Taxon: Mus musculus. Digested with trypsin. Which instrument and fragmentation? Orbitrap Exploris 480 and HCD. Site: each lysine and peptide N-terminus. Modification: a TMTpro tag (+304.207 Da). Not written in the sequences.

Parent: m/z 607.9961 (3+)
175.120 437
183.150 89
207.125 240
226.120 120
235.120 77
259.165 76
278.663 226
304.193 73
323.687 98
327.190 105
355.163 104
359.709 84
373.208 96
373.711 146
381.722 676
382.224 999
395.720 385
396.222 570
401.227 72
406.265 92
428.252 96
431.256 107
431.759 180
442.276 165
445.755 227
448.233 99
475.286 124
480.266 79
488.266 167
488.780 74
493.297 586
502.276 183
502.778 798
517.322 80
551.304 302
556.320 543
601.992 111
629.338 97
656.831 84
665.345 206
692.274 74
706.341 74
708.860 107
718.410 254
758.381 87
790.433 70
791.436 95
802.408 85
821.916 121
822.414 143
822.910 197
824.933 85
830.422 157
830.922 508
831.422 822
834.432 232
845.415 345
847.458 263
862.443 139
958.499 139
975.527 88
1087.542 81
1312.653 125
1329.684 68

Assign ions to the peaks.
175.120 y1; 259.165 y4++; 323.687 y5++; 355.163 internal PQE; 401.227 y3-NH3; 406.265 b1; 475.286 b2-H2O; 488.266 y8++; 493.297 b2; 517.322 y4; 601.992 precursor-H2O+++; 629.338 y5-NH3; 656.831 y11-NH3++; 665.345 y11++; 708.860 y12++; 718.410 b4; 758.381 y6-NH3; 830.422 b5-NH3; 845.415 y7-NH3; 847.458 b5; 862.443 y7; 958.499 y8-NH3; 975.527 y8; 1087.542 y9-NH3; 1312.653 y11-NH3; 1329.684 y11

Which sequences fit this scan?
TSPQELSEEVSRR
Probability correct: 99%